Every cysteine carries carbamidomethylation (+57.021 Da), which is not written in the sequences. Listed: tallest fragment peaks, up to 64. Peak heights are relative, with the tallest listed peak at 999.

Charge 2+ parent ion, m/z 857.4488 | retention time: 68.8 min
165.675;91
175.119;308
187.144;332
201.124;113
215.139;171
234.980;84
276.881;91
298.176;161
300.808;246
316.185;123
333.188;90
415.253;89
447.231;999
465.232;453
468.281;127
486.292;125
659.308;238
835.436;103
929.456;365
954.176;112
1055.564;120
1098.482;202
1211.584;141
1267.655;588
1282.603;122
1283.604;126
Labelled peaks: 175.119 y1 +R, 333.188 y3 +TG, 447.231 y4 +N, 659.308 y6 +PD, 929.456 y9 +GGR, 465.232 y9²⁺, 215.139 b2 +TI, 316.185 b3 +T, 415.253 b4 +V, 486.292 b5 +A, 1267.655 b13, 1098.482 y11-NH3, 1211.584 y12-NH3, 1282.603 y13-NH3, 298.176 b3-H2O, 468.281 b5-H2O, 187.144 a2, 201.124 internal-TV, 1283.604 y13-NH3 isotope
Peptide: TITVALADGGRPDNTGR (very high)
PTMs: none
Error: +1.5 ppm
Cleavages seen: 9 of 16
Observed mass: 1712.883 Da
Residues whose order the peaks leave open: T1-I2, L6-D8, G9-R11, P12-D13, T15-G16

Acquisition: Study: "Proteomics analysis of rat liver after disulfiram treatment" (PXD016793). Sample from Rattus norvegicus. Conditions of this sample: strain: Sprague-Dawley; material: liver; treatment: disulfiram; dose: 100 mg/kg body weight; medium: standard diet; time: 12 weeks. Protease used: trypsin. Spectra were acquired by HCD fragmentation; the instrument was Q Exactive.